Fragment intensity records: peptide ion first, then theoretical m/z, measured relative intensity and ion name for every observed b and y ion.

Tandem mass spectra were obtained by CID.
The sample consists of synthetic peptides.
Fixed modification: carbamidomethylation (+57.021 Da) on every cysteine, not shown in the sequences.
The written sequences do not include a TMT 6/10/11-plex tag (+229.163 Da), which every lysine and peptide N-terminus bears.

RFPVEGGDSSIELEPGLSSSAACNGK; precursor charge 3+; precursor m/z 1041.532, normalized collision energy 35
peak_mz:376.276 | y:0.02 | label:y1; peak_mz:386.271 | y:0.02 | label:b1; peak_mz:429.755 | y:0.05 | label:b5 2+
peak_mz:433.297 | y:0.13 | label:y2; peak_mz:533.340 | y:0.01 | label:b2; peak_mz:544.290 | y:0.22 | label:b8 2+
peak_mz:547.340 | y:0.05 | label:y3; peak_mz:587.806 | y:0.02 | label:b9 2+; peak_mz:631.322 | y:0.02 | label:b10 2+
peak_mz:687.864 | y:0.03 | label:b11 2+; peak_mz:689.353 | y:0.22 | label:y12 2+; peak_mz:707.371 | y:0.12 | label:y4
peak_mz:729.461 | y:0.02 | label:b4; peak_mz:752.386 | y:0.29 | label:b12 2+; peak_mz:753.875 | y:0.05 | label:y13 2+
peak_mz:778.408 | y:0.12 | label:y5; peak_mz:808.928 | y:0.22 | label:b13 2+; peak_mz:810.417 | y:0.02 | label:y14 2+
peak_mz:849.445 | y:0.09 | label:y6; peak_mz:858.503 | y:0.06 | label:b5; peak_mz:873.449 | y:1.00 | label:b14 2+
peak_mz:874.938 | y:0.18 | label:y15 2+; peak_mz:915.525 | y:0.02 | label:b6; peak_mz:921.975 | y:0.03 | label:b15 2+
peak_mz:936.477 | y:0.10 | label:y7; peak_mz:950.486 | y:0.09 | label:b16 2+; peak_mz:972.546 | y:0.01 | label:b7
peak_mz:974.996 | y:0.02 | label:y17 2+; peak_mz:1007.028 | y:0.26 | label:b17 2+; peak_mz:1018.512 | y:0.02 | label:y18 2+
peak_mz:1023.509 | y:0.17 | label:y8; peak_mz:1050.544 | y:0.01 | label:b18 2+; peak_mz:1076.026 | y:0.02 | label:y19 2+
peak_mz:1087.573 | y:0.08 | label:b8; peak_mz:1094.060 | y:0.08 | label:b19 2+; peak_mz:1110.541 | y:0.18 | label:y9
peak_mz:1133.047 | y:0.01 | label:y21 2+; peak_mz:1137.576 | y:0.06 | label:b20 2+; peak_mz:1173.095 | y:0.09 | label:b21 2+
peak_mz:1197.568 | y:0.01 | label:y22 2+; peak_mz:1208.613 | y:0.04 | label:b22 2+; peak_mz:1223.625 | y:0.05 | label:y10
peak_mz:1247.102 | y:0.02 | label:y23 2+; peak_mz:1261.637 | y:0.02 | label:b10; peak_mz:1280.647 | y:0.05 | label:y11
peak_mz:1295.629 | y:0.02 | label:y24 2+; peak_mz:1345.650 | y:0.23 | label:b24 2+; peak_mz:1369.163 | y:0.02 | label:y25 2+
peak_mz:1374.161 | y:0.06 | label:b25 2+; peak_mz:1374.721 | y:0.05 | label:b11; peak_mz:1377.699 | y:0.52 | label:y12
peak_mz:1503.764 | y:0.04 | label:b12; peak_mz:1506.742 | y:0.06 | label:y13; peak_mz:1616.848 | y:0.06 | label:b13
peak_mz:1619.826 | y:0.03 | label:y14; peak_mz:1745.891 | y:0.21 | label:b14; peak_mz:1748.869 | y:0.03 | label:y15

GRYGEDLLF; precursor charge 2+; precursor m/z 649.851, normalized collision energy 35
peak_mz:279.170 | y:0.01 | label:y2; peak_mz:396.714 | y:0.07 | label:b5 2+; peak_mz:454.227 | y:1.00 | label:b6 2+
peak_mz:510.769 | y:0.18 | label:b7 2+; peak_mz:567.311 | y:0.28 | label:b8 2+; peak_mz:907.447 | y:0.03 | label:b6
peak_mz:1020.531 | y:0.05 | label:b7; peak_mz:1133.615 | y:0.02 | label:b8

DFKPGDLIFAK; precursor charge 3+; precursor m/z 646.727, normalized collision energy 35
peak_mz:345.197 | y:0.03 | label:b1; peak_mz:376.276 | y:0.04 | label:y1; peak_mz:425.265 | y:0.08 | label:b3 2+
peak_mz:447.313 | y:0.06 | label:y2; peak_mz:502.302 | y:0.01 | label:b5 2+; peak_mz:559.816 | y:1.00 | label:b6 2+
peak_mz:594.381 | y:0.18 | label:y3; peak_mz:616.358 | y:0.12 | label:b7 2+; peak_mz:672.900 | y:0.19 | label:b8 2+
peak_mz:707.465 | y:0.05 | label:y4; peak_mz:723.958 | y:0.01 | label:y9 2+; peak_mz:746.434 | y:0.08 | label:b9 2+
peak_mz:781.953 | y:0.02 | label:b10 2+; peak_mz:797.492 | y:0.05 | label:y10 2+; peak_mz:820.549 | y:0.28 | label:y5
peak_mz:849.523 | y:0.01 | label:b3; peak_mz:1089.651 | y:0.04 | label:y8

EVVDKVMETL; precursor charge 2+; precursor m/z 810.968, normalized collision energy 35
peak_mz:359.213 | y:0.11 | label:b1; peak_mz:458.281 | y:0.10 | label:b2; peak_mz:515.321 | y:0.18 | label:b5 2+
peak_mz:557.350 | y:0.07 | label:b3; peak_mz:564.855 | y:0.29 | label:b6 2+; peak_mz:630.375 | y:0.37 | label:b7 2+
peak_mz:631.865 | y:0.03 | label:y9 2+; peak_mz:672.377 | y:0.52 | label:b4; peak_mz:694.897 | y:1.00 | label:b8 2+
peak_mz:745.420 | y:0.55 | label:b9 2+; peak_mz:949.559 | y:0.39 | label:y6; peak_mz:1029.635 | y:0.02 | label:b5
peak_mz:1064.586 | y:0.09 | label:y7; peak_mz:1128.703 | y:0.02 | label:b6; peak_mz:1163.654 | y:0.08 | label:y8
peak_mz:1259.743 | y:0.02 | label:b7; peak_mz:1262.723 | y:0.09 | label:y9

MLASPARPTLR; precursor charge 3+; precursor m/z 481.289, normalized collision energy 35
peak_mz:175.119 | y:0.39 | label:y1; peak_mz:243.655 | y:0.07 | label:y4 2+; peak_mz:288.203 | y:0.04 | label:y2
peak_mz:321.706 | y:0.02 | label:y5 2+; peak_mz:357.224 | y:0.02 | label:y6 2+; peak_mz:361.211 | y:0.21 | label:b1
peak_mz:389.251 | y:0.06 | label:y3; peak_mz:405.751 | y:0.09 | label:y7 2+; peak_mz:449.267 | y:0.07 | label:y8 2+
peak_mz:474.295 | y:0.22 | label:b2; peak_mz:484.785 | y:0.02 | label:y9 2+; peak_mz:486.303 | y:0.57 | label:y4
peak_mz:527.307 | y:0.02 | label:b8 2+; peak_mz:541.327 | y:0.24 | label:y10 2+; peak_mz:545.332 | y:0.64 | label:b3
peak_mz:577.831 | y:0.25 | label:b9 2+; peak_mz:632.364 | y:0.82 | label:b4; peak_mz:634.373 | y:1.00 | label:b10 2+
peak_mz:713.442 | y:0.03 | label:y6; peak_mz:800.454 | y:0.11 | label:b6; peak_mz:810.494 | y:0.02 | label:y7

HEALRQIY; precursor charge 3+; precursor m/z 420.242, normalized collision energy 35
peak_mz:182.081 | y:0.17 | label:y1; peak_mz:184.118 | y:0.02 | label:b1 2+; peak_mz:248.639 | y:0.09 | label:b2 2+
peak_mz:284.158 | y:0.12 | label:b3 2+; peak_mz:295.165 | y:0.01 | label:y2; peak_mz:340.700 | y:0.02 | label:b4 2+
peak_mz:367.229 | y:0.14 | label:b1; peak_mz:382.227 | y:0.02 | label:y6 2+; peak_mz:482.780 | y:0.29 | label:b6 2+
peak_mz:496.272 | y:0.03 | label:b2; peak_mz:539.322 | y:1.00 | label:b7 2+; peak_mz:567.309 | y:0.05 | label:b3
peak_mz:579.325 | y:0.05 | label:y4; peak_mz:692.409 | y:0.09 | label:y5; peak_mz:763.446 | y:0.03 | label:y6

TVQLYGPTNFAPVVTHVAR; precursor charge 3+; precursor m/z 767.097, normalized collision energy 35
peak_mz:246.156 | y:0.02 | label:y2; peak_mz:341.703 | y:0.02 | label:y6 2+; peak_mz:345.224 | y:0.03 | label:y3
peak_mz:430.286 | y:0.03 | label:b2; peak_mz:439.764 | y:0.34 | label:y8 2+; peak_mz:475.283 | y:0.13 | label:y9 2+
peak_mz:482.283 | y:0.05 | label:y4; peak_mz:548.817 | y:0.03 | label:y10 2+; peak_mz:558.345 | y:0.08 | label:b3
peak_mz:583.331 | y:0.15 | label:y5; peak_mz:605.838 | y:0.05 | label:y11 2+; peak_mz:656.362 | y:0.03 | label:y12 2+
peak_mz:671.429 | y:0.20 | label:b4; peak_mz:682.399 | y:0.13 | label:y6; peak_mz:704.888 | y:0.13 | label:y13 2+
peak_mz:733.399 | y:0.18 | label:y14 2+; peak_mz:781.468 | y:0.03 | label:y7; peak_mz:814.931 | y:0.03 | label:y15 2+
peak_mz:834.492 | y:0.41 | label:b5; peak_mz:878.521 | y:1.00 | label:y8; peak_mz:891.514 | y:0.28 | label:b6
peak_mz:935.502 | y:0.03 | label:y17 2+; peak_mz:949.558 | y:0.30 | label:y9; peak_mz:978.033 | y:0.05 | label:b16 2+
peak_mz:1027.567 | y:0.07 | label:b17 2+; peak_mz:1063.086 | y:0.08 | label:b18 2+; peak_mz:1089.614 | y:0.05 | label:b8
peak_mz:1096.626 | y:0.05 | label:y10; peak_mz:1203.657 | y:0.03 | label:b9; peak_mz:1210.669 | y:0.02 | label:y11
peak_mz:1350.725 | y:0.07 | label:b10; peak_mz:1421.763 | y:0.11 | label:b11

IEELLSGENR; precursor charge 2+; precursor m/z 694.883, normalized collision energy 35
peak_mz:289.162 | y:0.64 | label:y2; peak_mz:343.254 | y:0.31 | label:b1; peak_mz:418.204 | y:0.04 | label:y3
peak_mz:459.238 | y:0.01 | label:y8 2+; peak_mz:472.297 | y:0.47 | label:b2; peak_mz:475.226 | y:0.12 | label:y4
peak_mz:562.258 | y:0.28 | label:y5; peak_mz:601.339 | y:0.62 | label:b3; peak_mz:675.342 | y:0.21 | label:y6
peak_mz:714.424 | y:0.44 | label:b4; peak_mz:788.426 | y:0.49 | label:y7; peak_mz:827.508 | y:0.64 | label:b5
peak_mz:914.540 | y:0.33 | label:b6; peak_mz:917.469 | y:0.51 | label:y8; peak_mz:971.561 | y:0.14 | label:b7
peak_mz:1046.511 | y:0.66 | label:y9; peak_mz:1100.604 | y:1.00 | label:b8; peak_mz:1214.647 | y:0.22 | label:b9

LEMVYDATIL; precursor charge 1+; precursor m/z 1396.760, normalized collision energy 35
peak_mz:472.297 | y:0.09 | label:b2; peak_mz:603.337 | y:0.15 | label:b3; peak_mz:702.406 | y:0.27 | label:b4
peak_mz:865.469 | y:0.19 | label:b5; peak_mz:980.496 | y:1.00 | label:b6; peak_mz:1051.533 | y:0.55 | label:b7
peak_mz:1152.581 | y:0.75 | label:b8; peak_mz:1265.665 | y:0.51 | label:b9

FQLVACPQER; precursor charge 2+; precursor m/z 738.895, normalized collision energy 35
peak_mz:304.162 | y:0.02 | label:y2; peak_mz:377.239 | y:0.40 | label:b1; peak_mz:432.220 | y:0.02 | label:y3
peak_mz:505.297 | y:0.74 | label:b2; peak_mz:529.273 | y:0.38 | label:y4; peak_mz:618.381 | y:0.81 | label:b3
peak_mz:689.304 | y:0.47 | label:y5; peak_mz:717.450 | y:1.00 | label:b4; peak_mz:760.341 | y:0.78 | label:y6
peak_mz:788.487 | y:0.66 | label:b5; peak_mz:859.409 | y:0.75 | label:y7; peak_mz:948.517 | y:0.85 | label:b6
peak_mz:972.493 | y:0.58 | label:y8; peak_mz:1100.552 | y:0.64 | label:y9; peak_mz:1173.629 | y:0.09 | label:b8
peak_mz:1302.671 | y:0.27 | label:b9

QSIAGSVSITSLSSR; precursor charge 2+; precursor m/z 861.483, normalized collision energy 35
peak_mz:349.183 | y:0.05 | label:y3; peak_mz:358.229 | y:0.46 | label:b1; peak_mz:445.261 | y:0.63 | label:b2
peak_mz:462.267 | y:0.10 | label:y4; peak_mz:549.299 | y:0.10 | label:y5; peak_mz:558.345 | y:0.54 | label:b3
peak_mz:629.382 | y:0.51 | label:b4; peak_mz:650.347 | y:0.17 | label:y6; peak_mz:686.403 | y:0.25 | label:b5
peak_mz:763.431 | y:0.12 | label:y7; peak_mz:773.435 | y:0.34 | label:b6; peak_mz:850.463 | y:0.15 | label:y8
peak_mz:872.504 | y:0.19 | label:b7; peak_mz:949.531 | y:0.17 | label:y9; peak_mz:959.536 | y:0.25 | label:b8
peak_mz:1036.563 | y:0.19 | label:y10; peak_mz:1072.620 | y:0.10 | label:b9; peak_mz:1093.585 | y:0.75 | label:y11
peak_mz:1164.622 | y:1.00 | label:y12; peak_mz:1173.668 | y:0.12 | label:b10; peak_mz:1260.700 | y:0.05 | label:b11
peak_mz:1277.706 | y:0.24 | label:y13; peak_mz:1364.738 | y:0.56 | label:y14; peak_mz:1373.784 | y:0.02 | label:b12
peak_mz:1460.816 | y:0.03 | label:b13; peak_mz:1547.848 | y:0.08 | label:b14

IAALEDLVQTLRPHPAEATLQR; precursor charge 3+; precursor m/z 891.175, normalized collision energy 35
peak_mz:343.254 | y:0.20 | label:b1; peak_mz:414.291 | y:0.17 | label:b2; peak_mz:416.262 | y:0.02 | label:y3
peak_mz:485.328 | y:0.20 | label:b3; peak_mz:511.773 | y:0.02 | label:y9 2+; peak_mz:517.309 | y:0.01 | label:y4
peak_mz:560.299 | y:0.01 | label:y10 2+; peak_mz:588.346 | y:0.32 | label:y5; peak_mz:598.413 | y:0.14 | label:b4
peak_mz:638.349 | y:0.07 | label:y11 2+; peak_mz:694.891 | y:0.11 | label:y12 2+; peak_mz:717.389 | y:0.04 | label:y6
peak_mz:727.455 | y:0.16 | label:b5; peak_mz:745.415 | y:0.08 | label:y13 2+; peak_mz:776.967 | y:0.46 | label:b12 2+
peak_mz:788.426 | y:0.06 | label:y7; peak_mz:809.445 | y:0.05 | label:y14 2+; peak_mz:825.493 | y:0.10 | label:b13 2+
peak_mz:842.482 | y:0.71 | label:b6; peak_mz:858.979 | y:0.24 | label:y15 2+; peak_mz:894.022 | y:0.09 | label:b14 2+
peak_mz:915.521 | y:0.53 | label:y16 2+; peak_mz:942.549 | y:0.07 | label:b15 2+; peak_mz:955.566 | y:0.14 | label:b7
peak_mz:973.034 | y:0.26 | label:y17 2+; peak_mz:978.067 | y:0.06 | label:b16 2+; peak_mz:1022.538 | y:0.03 | label:y9
peak_mz:1037.556 | y:0.22 | label:y18 2+; peak_mz:1042.589 | y:0.43 | label:b17 2+; peak_mz:1054.635 | y:0.13 | label:b8
peak_mz:1078.107 | y:0.04 | label:b18 2+; peak_mz:1094.098 | y:0.21 | label:y19 2+; peak_mz:1119.591 | y:0.47 | label:y10
peak_mz:1128.631 | y:0.09 | label:b19 2+; peak_mz:1129.616 | y:0.38 | label:y20 2+; peak_mz:1165.135 | y:1.00 | label:y21 2+
peak_mz:1182.693 | y:0.06 | label:b9; peak_mz:1185.173 | y:0.08 | label:b20 2+; peak_mz:1249.202 | y:0.35 | label:b21 2+
peak_mz:1275.692 | y:0.01 | label:y11; peak_mz:1283.741 | y:0.03 | label:b10; peak_mz:1396.825 | y:0.03 | label:b11
peak_mz:1552.926 | y:0.04 | label:b12

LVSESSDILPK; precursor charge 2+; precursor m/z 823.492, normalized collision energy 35
peak_mz:376.276 | y:0.73 | label:y1; peak_mz:473.328 | y:0.05 | label:y2; peak_mz:559.319 | y:0.39 | label:y8 2+
peak_mz:586.413 | y:0.02 | label:y3; peak_mz:602.835 | y:0.05 | label:y9 2+; peak_mz:658.397 | y:0.06 | label:b4
peak_mz:699.497 | y:0.02 | label:y4; peak_mz:745.429 | y:0.21 | label:b5; peak_mz:814.524 | y:1.00 | label:y5
peak_mz:988.588 | y:0.25 | label:y7; peak_mz:1117.630 | y:0.28 | label:y8; peak_mz:1173.656 | y:0.01 | label:b9
peak_mz:1270.709 | y:0.67 | label:b10

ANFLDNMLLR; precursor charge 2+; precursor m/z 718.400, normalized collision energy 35
peak_mz:288.203 | y:0.01 | label:y2; peak_mz:301.207 | y:0.06 | label:b1; peak_mz:401.287 | y:0.01 | label:y3
peak_mz:415.250 | y:0.08 | label:b2; peak_mz:532.328 | y:0.02 | label:y4; peak_mz:562.319 | y:0.13 | label:b3
peak_mz:646.370 | y:1.00 | label:y5; peak_mz:675.403 | y:0.14 | label:b4; peak_mz:761.397 | y:0.07 | label:y6
peak_mz:790.430 | y:0.93 | label:b5; peak_mz:874.482 | y:0.09 | label:y7; peak_mz:904.473 | y:0.17 | label:b6
peak_mz:1021.550 | y:0.08 | label:y8; peak_mz:1035.513 | y:0.16 | label:b7; peak_mz:1135.593 | y:0.14 | label:y9
peak_mz:1148.597 | y:0.13 | label:b8; peak_mz:1261.681 | y:0.10 | label:b9